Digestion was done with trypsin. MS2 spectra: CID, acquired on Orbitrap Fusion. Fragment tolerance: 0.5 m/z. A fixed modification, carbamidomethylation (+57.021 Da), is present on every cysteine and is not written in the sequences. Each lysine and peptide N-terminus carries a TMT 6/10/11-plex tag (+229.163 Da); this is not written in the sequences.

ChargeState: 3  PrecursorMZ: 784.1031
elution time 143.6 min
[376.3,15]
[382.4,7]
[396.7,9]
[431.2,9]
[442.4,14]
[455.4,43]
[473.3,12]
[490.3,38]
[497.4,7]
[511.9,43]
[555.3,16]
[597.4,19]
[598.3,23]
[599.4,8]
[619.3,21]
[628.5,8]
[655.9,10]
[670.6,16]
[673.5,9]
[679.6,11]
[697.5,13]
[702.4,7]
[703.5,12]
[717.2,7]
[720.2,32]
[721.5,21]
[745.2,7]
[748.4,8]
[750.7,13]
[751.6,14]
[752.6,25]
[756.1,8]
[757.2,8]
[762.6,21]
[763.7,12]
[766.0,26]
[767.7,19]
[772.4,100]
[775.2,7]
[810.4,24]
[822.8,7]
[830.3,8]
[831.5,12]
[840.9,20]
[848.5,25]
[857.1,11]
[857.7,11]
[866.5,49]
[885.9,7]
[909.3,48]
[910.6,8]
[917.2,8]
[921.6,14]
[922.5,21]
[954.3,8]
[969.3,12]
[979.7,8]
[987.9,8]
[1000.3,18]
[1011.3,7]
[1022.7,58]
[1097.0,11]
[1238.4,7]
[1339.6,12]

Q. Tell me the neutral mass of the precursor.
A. 2349.287 Da, i.e. (m/z − 1.00728) × 3.

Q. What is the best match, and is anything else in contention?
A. VLPASLVISDDYQTENK
Certainty: firm

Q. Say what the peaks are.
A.
* 376.3 = y1
* 442.4 = b2
* 455.4 = b7++
* 473.3 = y2-NH3
* 490.3 = y2
* 511.9 = b8++
* 555.3 = b9++
* 619.3 = y3
* 655.9 = y9-H2O++
* 670.6 = b11++
* 697.5 = b5
* 702.4 = y4-H2O
* 720.2 = y4
* 810.4 = b6
* 830.3 = y5-H2O
* 831.5 = y5-NH3
* 848.5 = y5
* 866.5 = b14++
* 909.3 = b7
* 987.9 = b16++
* 1022.7 = b8
* 1339.6 = b11

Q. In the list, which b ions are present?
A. b2, b5, b6, b7, b8, b9, b11, b14 and b16.

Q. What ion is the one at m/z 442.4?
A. The peak at m/z 442.4 is b2: the first 2 residues (VL), charge 1+.

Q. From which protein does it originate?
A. TELO2-interacting protein 2 (TTI2, Q6NXR4), residues 248 to 264.

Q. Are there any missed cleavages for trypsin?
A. Zero.